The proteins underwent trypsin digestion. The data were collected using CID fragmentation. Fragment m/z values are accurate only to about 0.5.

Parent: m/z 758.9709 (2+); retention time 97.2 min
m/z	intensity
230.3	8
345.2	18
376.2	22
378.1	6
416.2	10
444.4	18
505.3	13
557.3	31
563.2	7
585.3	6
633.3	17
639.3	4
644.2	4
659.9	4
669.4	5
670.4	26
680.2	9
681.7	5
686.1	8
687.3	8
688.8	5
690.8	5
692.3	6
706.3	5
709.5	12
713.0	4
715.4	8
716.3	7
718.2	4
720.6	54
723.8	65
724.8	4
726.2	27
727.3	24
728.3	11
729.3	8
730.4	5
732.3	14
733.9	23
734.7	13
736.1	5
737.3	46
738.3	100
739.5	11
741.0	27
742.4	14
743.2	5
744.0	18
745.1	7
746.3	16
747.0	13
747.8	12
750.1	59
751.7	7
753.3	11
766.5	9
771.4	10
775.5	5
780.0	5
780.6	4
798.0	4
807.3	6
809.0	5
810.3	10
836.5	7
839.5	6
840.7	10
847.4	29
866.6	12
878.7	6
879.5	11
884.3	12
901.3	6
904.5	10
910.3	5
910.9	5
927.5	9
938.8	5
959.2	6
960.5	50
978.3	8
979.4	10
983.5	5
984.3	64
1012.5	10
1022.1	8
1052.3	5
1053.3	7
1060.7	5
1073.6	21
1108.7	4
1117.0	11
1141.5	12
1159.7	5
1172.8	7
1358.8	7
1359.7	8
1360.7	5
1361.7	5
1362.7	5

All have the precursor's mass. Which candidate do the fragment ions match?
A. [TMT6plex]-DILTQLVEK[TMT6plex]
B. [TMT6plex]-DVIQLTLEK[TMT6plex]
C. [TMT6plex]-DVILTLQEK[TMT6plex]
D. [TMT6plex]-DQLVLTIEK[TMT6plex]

Pick C, [TMT6plex]-DVILTLQEK[TMT6plex]. Totals of matched b and y ions: 6 for A, 11 for B, 16 for C and 7 for D.

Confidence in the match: 99%
Identified fragments: 345.2 is b1; 376.2 is y1; 416.2 is a2; 444.4 is b2; 505.3 is y2; 557.3 is b3; 633.3 is y3; 670.4 is b4; 746.3 is y4; 750.1 is prec-18^2; 771.4 is b5; 847.4 is y5; 866.6 is b6-18; 960.5 is y6; 1012.5 is b7; 1073.6 is y7; 1141.5 is b8; 1172.8 is y8